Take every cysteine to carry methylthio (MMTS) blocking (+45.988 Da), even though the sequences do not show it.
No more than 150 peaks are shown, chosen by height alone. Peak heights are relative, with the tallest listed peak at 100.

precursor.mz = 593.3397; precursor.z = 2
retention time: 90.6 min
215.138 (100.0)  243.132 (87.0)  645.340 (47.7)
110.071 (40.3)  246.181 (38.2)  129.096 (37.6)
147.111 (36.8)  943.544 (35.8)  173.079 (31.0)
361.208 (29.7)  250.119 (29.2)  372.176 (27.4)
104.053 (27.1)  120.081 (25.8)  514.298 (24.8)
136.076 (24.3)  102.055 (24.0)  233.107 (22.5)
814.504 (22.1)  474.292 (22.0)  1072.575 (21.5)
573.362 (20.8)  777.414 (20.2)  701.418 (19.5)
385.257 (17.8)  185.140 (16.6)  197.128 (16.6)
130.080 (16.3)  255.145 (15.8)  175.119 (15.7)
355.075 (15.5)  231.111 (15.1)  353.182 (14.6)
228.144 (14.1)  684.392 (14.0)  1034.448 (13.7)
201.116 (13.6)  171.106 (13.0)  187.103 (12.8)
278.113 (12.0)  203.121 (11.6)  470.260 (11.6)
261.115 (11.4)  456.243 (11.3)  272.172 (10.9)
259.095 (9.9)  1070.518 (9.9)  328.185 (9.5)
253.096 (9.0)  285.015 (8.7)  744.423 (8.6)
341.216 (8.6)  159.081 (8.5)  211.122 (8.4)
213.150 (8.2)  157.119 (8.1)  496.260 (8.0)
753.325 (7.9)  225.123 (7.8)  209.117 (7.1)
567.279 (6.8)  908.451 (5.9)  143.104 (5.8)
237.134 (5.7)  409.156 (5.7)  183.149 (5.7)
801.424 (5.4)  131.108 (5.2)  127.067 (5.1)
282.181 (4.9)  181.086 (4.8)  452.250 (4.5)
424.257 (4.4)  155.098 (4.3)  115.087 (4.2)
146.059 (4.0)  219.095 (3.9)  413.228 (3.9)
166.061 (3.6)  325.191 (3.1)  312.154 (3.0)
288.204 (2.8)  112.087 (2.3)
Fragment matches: 102.055 -> imm E; 147.111 -> y1; 215.138 -> a2; 225.123 -> b2-H2O; 243.132 -> b2; 246.181 -> y2; 328.185 -> internal VID; 341.216 -> internal LQV; 361.208 -> y3; 372.176 -> b3; 456.243 -> internal QVID; 470.260 -> internal ELQV; 474.292 -> y4; 573.362 -> y5; 684.392 -> y6-NH3; 701.418 -> y6; 814.504 -> y7; 943.544 -> y8; 1072.575 -> y9
ID: LEELQVIDVK
ID confidence: 0.99
Modified residues: none | Theoretical neutral mass: 1184.6653 Da | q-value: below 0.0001 | Organism: Gallus gallus | Measured neutral mass: 1184.665 Da

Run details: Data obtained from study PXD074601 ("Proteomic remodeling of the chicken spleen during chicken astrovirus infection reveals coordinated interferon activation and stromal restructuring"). Source species: Gallus gallus. Proteins were cut into peptides with trypsin. The peptides were measured on Q Exactive.